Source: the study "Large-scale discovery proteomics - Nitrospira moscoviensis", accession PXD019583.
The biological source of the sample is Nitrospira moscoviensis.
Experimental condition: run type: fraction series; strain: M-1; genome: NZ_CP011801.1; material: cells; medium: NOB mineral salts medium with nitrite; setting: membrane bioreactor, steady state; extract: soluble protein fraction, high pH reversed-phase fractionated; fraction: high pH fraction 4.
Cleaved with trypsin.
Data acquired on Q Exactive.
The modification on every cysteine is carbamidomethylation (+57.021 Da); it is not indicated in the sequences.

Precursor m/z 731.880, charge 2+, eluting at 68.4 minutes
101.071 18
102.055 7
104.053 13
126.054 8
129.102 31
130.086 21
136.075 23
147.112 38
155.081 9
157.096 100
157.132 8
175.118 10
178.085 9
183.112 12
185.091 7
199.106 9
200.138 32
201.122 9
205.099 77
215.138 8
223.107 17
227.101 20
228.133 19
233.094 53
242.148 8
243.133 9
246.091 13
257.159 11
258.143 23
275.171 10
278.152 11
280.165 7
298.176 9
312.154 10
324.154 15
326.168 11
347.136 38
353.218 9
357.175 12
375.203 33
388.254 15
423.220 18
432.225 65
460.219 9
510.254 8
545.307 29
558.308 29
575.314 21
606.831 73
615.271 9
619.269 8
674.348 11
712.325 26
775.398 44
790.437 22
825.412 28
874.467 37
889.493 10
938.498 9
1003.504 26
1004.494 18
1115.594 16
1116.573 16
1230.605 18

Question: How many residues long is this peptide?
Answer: Length: 13 residues.

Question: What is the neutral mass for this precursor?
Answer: The expression (m/z − 1.00728) × 2 evaluates to 1461.745 Da.

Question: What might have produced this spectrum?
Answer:
1. YSPPEVSAMILQK, 0.99

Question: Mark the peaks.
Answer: 147.112 is y1; 275.171 is y2; 388.254 is y3; 790.437 is y7; 1115.594 is y10; 558.308 is y10²⁺; 606.831 is y11²⁺; 129.102 is y1-H2O; 130.086 is y1-NH3; 257.159 is y2-H2O; 258.143 is y2-NH3; 233.094 is b2-H2O; 223.107 is a2; 324.154 is int PPE; 326.168 is int PEV; 423.220 is int PPEV; 510.254 is int PPEVS; 101.071 is immonium Q; 102.055 is immonium E; 104.053 is immonium M; 136.075 is immonium Y
Likely also present: TMNLEVTELGPMK (2+, m/z 731.86): 278.152 is y2; 347.136 is b3; 375.203 is y3; 432.225 is y4; 460.219 is b4; 545.307 is y5; 674.348 is y6; 775.398 is y7; 874.467 is y8; 1003.504 is y9